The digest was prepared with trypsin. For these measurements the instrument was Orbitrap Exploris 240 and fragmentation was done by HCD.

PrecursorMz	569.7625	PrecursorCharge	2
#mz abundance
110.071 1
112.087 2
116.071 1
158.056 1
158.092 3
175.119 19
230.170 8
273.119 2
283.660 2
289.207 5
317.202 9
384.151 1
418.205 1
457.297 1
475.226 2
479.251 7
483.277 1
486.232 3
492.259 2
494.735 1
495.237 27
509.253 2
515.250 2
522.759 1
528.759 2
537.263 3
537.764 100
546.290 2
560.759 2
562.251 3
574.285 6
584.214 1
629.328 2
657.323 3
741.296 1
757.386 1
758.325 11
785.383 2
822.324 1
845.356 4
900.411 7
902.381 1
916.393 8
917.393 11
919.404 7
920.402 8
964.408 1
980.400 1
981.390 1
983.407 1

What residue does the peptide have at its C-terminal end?
R = arginine.

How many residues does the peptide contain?
Its length is 7 residues.

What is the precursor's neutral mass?
In daltons, 1137.510, from (m/z − 1.00728) × 2.

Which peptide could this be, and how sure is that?
[TMT6plex]-SPC[Carbamidomethyl]M[Oxidation]QDR (prob. 95%)

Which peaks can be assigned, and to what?
175.12 y(1); 418.21 y(3); 822.32 y(6); 317.20 b(1); 574.29 b(3); 964.41 b(6); 158.09 y(1)-NH3; 273.12 y(2)-NH3; 758.33 y(6)-CH4SO; 657.32 b(4)-CH4SO; 785.38 b(5)-CH4SO; 900.41 b(6)-CH4SO; 289.21 a(1); 546.29 a(3); 537.76 precursor-CH4SO++; 560.76 precursor-H2O++; 112.09 Imm-R-NH3; 230.17 whole tag

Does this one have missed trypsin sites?
There are none.

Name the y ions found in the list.
y1, y3 and y6.

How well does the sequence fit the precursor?
The mass error is -0.5 ppm, as the calculated m/z is 569.7628.

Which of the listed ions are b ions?
b1, b3 and b6.